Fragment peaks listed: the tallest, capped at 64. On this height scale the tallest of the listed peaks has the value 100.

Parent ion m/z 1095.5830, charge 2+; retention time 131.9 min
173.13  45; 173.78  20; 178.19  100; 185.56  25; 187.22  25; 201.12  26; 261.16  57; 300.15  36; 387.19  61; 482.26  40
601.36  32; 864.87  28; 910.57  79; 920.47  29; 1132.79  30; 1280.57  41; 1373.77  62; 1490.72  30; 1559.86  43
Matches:
  TVGEIMWGYKDPLVNLINK | 90%
Mods: none; Chemical formula: C101H160N24O28S; From protein: Scavenger receptor class B member 1 (SCARB1, Q8WTV0); Position in protein: 175-193; Protein's organism: Homo sapiens; Order not shown by the fragments: T1-V2, G3-E4, I5-M6, G8-D11, P12-L13, N15-I17, N18-K19
Annotated peaks:
261.16	y2
601.36	y5
910.57	y8
1373.77	y12
1559.86	y13
201.12	b2
387.19	b4
1280.57	b11
1490.72	b13
482.26	b5-18
173.13	a2
300.15	int GEI

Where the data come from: Sampled organism(s): Homo sapiens. The protease used was trypsin. Mass spectrometer: Orbitrap Fusion Lumos.